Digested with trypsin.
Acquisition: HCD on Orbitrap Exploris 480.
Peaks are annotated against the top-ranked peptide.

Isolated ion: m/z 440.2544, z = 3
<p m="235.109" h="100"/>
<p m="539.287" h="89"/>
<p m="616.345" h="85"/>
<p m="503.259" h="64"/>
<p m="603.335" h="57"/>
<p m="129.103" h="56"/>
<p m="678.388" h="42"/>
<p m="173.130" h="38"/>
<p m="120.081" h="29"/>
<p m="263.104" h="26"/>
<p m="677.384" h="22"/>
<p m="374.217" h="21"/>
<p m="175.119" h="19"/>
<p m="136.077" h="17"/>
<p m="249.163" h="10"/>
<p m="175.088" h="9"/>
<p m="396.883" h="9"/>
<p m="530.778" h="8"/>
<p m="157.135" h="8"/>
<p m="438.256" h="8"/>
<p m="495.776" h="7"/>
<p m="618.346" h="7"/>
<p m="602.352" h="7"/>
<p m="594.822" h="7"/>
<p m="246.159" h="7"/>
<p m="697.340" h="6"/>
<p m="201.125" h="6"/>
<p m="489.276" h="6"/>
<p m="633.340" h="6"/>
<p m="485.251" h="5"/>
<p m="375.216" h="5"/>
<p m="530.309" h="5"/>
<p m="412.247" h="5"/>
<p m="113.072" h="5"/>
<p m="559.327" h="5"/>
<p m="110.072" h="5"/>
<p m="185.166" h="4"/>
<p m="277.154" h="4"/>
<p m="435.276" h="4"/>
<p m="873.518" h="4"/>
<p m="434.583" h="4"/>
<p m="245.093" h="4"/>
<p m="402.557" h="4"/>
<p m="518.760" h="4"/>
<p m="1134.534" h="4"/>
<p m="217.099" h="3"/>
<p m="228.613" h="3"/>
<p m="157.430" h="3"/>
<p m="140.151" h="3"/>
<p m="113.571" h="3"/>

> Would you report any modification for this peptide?
No reportable modification.

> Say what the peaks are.
y1 175.119, y3 435.276, y6²⁺ 438.256, y7²⁺ 495.776, y8²⁺ 539.287, y9²⁺ 603.335, y9³⁺ 402.557, b6²⁺ 374.217, y8-NH3²⁺ 530.778, y9-NH3²⁺ 594.822, parent-NH3³⁺ 434.583, imm H 110.072, imm F 120.081

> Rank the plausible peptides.
LKSDRFHFLR, very strong, 99%